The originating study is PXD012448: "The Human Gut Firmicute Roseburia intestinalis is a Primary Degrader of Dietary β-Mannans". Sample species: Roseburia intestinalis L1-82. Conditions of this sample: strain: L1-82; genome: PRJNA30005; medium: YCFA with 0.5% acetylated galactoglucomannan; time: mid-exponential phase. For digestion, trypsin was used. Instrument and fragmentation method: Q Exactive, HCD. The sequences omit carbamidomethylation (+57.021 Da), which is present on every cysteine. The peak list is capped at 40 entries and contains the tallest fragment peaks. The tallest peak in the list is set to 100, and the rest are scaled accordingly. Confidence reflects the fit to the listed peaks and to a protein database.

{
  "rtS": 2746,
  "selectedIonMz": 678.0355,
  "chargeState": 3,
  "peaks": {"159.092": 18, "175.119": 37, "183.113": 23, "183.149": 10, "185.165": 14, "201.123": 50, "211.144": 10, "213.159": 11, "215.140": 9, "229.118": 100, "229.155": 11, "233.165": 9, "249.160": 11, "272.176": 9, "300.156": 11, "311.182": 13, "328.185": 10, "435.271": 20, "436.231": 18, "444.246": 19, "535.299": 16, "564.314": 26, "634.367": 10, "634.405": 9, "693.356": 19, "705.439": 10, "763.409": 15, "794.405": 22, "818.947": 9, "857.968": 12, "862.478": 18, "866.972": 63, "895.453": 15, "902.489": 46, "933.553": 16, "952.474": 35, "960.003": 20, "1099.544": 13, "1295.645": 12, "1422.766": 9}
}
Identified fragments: 229.12 is b2, 866.97 is y15^2, 201.12 is a2, 902.49 is y16^2, 175.12 is y1, 952.47 is y8, 564.31 is y4, 794.41 is y6, 435.27 is y3, 960.00 is y17^2, 693.36 is y5, 933.55 is b9, 895.45 is y7, 311.18 is int(PGR), 1099.54 is y9, 857.97 is y15-H2O^2, 300.16 is b3, 183.15 is int(PL-CO), 211.14 is int(PL), 1422.77 is y12, 634.41 is int(PGRPLL)
Call: LDAPGRPLLFGTTEEFLR, firm, 99%
PTMs: none
Theoretical neutral mass: 2031.0789 Da
Mass error: +2.8 ppm
Intensity explained: 69%
Bond coverage: 12 of 17
Protein match: Segregation and condensation protein B (scpB, C7GDJ1)
Protein positions: 154-171
Organism: Roseburia intestinalis